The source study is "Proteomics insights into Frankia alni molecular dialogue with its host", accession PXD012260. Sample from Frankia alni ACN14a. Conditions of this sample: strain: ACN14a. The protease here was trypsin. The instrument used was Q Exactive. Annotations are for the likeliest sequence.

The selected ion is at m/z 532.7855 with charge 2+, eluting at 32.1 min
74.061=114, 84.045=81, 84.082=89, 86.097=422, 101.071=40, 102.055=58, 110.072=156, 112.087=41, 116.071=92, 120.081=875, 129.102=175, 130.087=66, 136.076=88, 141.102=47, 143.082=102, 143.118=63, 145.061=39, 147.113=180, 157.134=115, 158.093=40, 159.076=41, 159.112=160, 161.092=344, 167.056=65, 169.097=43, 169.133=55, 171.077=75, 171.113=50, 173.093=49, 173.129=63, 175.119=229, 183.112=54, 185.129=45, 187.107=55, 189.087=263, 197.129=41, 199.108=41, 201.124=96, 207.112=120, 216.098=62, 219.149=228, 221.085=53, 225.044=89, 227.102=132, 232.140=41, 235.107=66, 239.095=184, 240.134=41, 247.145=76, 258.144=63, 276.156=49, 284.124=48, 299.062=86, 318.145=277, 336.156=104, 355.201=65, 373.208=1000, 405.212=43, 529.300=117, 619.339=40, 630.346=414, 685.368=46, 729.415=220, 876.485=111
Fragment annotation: y(1)+ +K at 147.113 | y(2)+ +E at 276.156 | y(3)+ +P at 373.208 | y(5)+ +GV at 529.300 | y(6)+ +T at 630.346 | y(7)+ +V at 729.415 | y(8)+ +F at 876.485 | b(2)+ +TS at 189.087 | b(3)+ +F at 336.156 | y(1)-H2O+ at 129.102 | y(1)-NH3+ at 130.087 | y(2)-H2O+ at 258.144 | y(3)-H2O+ at 355.201 | b(2)-H2O+ at 171.077 | b(3)-H2O+ at 318.145 | a(1)+ at 74.061 | a(2)+ at 161.092 | int TG at 159.076 | int VP-CO at 169.133 | int VT-CO at 173.129 | int VT-H2O at 183.112 | int VP at 197.129 | int PE-CO at 199.108 | int VT at 201.124 | int SF-CO at 207.112 | int FV-CO at 219.149 | int PE at 227.102 | int SF at 235.107 | int FV at 247.145 | int FVTG at 405.212 | E-H2O immonium at 84.045 | K-NH3 immonium at 84.082 | E immonium at 102.055 | F immonium at 120.081
Top hit: TSFVTGVPEK 0.99
Chemical formula: C48H77N11O16 | Mass error: +1.4 ppm | Share of listed intensity explained: 69% | Bond coverage: 7 of 9 | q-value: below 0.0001 | Taxon: Frankia alni | Observed mass: 1063.556 Da